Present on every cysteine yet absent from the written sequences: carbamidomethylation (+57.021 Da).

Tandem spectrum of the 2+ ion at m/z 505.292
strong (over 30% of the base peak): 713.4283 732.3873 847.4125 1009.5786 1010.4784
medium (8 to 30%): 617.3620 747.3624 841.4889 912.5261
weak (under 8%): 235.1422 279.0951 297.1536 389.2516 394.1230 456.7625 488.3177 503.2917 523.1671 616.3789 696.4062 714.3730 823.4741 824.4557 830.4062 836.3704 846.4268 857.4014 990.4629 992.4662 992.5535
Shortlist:
* PAQPLK(hib)NR - strong
Modified residues: hydroxyisobutyrylation on K6; Theoretical neutral mass: 1008.5716 Da; Explained intensity: 52%; Bonds covered: 5 of 7; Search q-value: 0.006; Order taken from the database: K6-R8
Matched peaks: {"b3": 297.15, "y7(2+)": 456.76, "y3": 503.29, "y4": 616.38, "y5-NH3": 696.41, "y5": 713.43, "y6-NH3": 824.46, "y6": 841.49, "y7": 912.53, "precursor": 1009.58}

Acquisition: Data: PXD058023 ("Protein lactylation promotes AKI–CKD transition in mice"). Organism(s): Mus musculus. Digest: trypsin. Spectra were acquired on timsTOF Pro. Peaks come from MaxQuant's processed lists, in which most multiply charged fragments are given as 1+.